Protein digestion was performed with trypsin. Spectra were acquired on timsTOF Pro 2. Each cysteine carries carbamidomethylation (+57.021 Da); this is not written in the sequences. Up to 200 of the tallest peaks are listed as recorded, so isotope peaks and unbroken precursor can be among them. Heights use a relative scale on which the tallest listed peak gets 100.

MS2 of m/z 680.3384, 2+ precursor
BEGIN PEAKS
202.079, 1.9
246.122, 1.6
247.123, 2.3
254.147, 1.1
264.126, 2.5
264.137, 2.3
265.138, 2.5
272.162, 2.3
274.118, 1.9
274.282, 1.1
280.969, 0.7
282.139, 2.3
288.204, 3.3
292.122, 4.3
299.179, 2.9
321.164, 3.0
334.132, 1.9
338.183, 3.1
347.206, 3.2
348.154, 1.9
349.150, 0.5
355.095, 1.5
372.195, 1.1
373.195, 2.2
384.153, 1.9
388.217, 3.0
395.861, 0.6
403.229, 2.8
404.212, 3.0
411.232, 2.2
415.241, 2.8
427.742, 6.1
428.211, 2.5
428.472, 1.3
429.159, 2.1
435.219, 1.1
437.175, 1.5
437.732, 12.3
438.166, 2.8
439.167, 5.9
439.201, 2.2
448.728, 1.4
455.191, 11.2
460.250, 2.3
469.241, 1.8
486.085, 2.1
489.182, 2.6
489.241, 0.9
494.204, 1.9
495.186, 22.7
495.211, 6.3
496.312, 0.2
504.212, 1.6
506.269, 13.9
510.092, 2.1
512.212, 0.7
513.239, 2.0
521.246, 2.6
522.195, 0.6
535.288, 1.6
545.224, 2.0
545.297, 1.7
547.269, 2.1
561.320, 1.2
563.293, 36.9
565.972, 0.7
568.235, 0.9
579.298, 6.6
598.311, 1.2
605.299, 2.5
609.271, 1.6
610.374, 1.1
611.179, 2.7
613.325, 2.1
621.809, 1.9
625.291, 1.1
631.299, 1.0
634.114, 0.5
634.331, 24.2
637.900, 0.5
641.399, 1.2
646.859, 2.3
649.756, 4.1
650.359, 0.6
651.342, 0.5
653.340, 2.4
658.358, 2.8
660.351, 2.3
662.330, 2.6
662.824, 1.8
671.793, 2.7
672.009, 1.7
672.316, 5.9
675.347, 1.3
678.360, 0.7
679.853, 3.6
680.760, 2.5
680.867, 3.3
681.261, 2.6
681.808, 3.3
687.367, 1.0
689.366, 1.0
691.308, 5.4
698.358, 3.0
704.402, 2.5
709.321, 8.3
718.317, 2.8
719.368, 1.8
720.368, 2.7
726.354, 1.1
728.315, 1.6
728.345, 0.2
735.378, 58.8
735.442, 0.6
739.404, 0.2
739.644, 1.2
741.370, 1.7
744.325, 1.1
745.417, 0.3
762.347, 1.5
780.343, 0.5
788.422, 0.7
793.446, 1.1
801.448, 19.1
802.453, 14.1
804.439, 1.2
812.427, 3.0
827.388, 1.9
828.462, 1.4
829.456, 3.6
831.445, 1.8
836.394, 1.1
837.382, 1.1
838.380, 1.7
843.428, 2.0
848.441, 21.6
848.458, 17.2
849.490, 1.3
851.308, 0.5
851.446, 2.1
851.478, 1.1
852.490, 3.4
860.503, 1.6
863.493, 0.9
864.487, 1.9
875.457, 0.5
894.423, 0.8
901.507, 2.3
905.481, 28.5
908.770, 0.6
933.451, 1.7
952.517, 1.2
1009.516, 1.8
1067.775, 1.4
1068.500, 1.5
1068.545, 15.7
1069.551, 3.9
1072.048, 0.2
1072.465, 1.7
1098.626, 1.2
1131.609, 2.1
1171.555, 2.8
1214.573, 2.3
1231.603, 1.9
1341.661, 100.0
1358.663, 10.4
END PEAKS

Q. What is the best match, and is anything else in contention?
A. {"QYYGITAGPAYR": "secure"}

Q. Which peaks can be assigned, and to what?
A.
254.147 → GIT-H2O internal
264.137 → a2
272.162 → GIT internal
274.118 → b2-H2O
338.183 → y2
384.153 → YYG internal
437.175 → b3-H2O
438.166 → b3-NH3
455.191 → b3
489.241 → y4-NH3
494.204 → b4-H2O
495.186 → b4-NH3
506.269 → y4
512.212 → b4
563.293 → y5
625.291 → b5
634.331 → y6
709.321 → b6-NH3
726.354 → b6
735.378 → y7
780.343 → b7-NH3
831.445 → y8-NH3
836.394 → b8-H2O
837.382 → b8-NH3
848.458 → y8
905.481 → y9
933.451 → b9-H2O
1068.545 → y10
1069.551 → y10 M+1
1214.573 → y11-NH3
1231.603 → y11

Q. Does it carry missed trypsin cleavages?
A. Zero.

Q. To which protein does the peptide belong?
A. Outer membrane protein X (ompX, P0A919), residues 84 to 95.

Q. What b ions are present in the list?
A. b3, b4, b5 and b6.

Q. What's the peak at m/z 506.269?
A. That's y4 at m/z 506.269, in other words the last 4 residues (PAYR), charge 1+.